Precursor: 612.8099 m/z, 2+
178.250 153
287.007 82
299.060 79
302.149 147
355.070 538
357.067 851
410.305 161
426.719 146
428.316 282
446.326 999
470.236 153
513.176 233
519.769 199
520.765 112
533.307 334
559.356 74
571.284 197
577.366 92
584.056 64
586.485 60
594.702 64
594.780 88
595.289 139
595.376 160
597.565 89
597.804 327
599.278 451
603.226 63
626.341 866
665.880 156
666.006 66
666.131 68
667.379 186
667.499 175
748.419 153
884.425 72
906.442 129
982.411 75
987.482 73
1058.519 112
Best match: SPREEPRAPW
ID confidence: 99%
Next best: none
Molecular formula: C54H81N17O16
Monoisotopic mass: 1223.6047 Da
Backbone bonds with an ion: 6 of 9
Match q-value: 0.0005
Neutral mass: 1223.605 Da
Order not shown by the fragments: S1-P2, P6-R7, P9-W10
Interpreted peaks:
302.149: y2
426.719: b7^2
470.236: b4
520.765: y8^2
571.284: a5
599.278: b5
626.341: y5
884.425: y7
906.442: b8-NH3

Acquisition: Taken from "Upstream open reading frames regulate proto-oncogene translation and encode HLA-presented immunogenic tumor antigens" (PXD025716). The sample was taken from Homo sapiens. Conditions of this sample: material: CD34-enriched hematopoietic progenitor cells from mobilized blood; clinical group: benign (no hematological malignancy); extract: HLA class I peptides (W6/32 immunoaffinity); method: nano-LC-MS/MS, Orbitrap Fusion Lumos, CID, positive. No digest: the peptides were measured without adding a protease. These are CID spectra.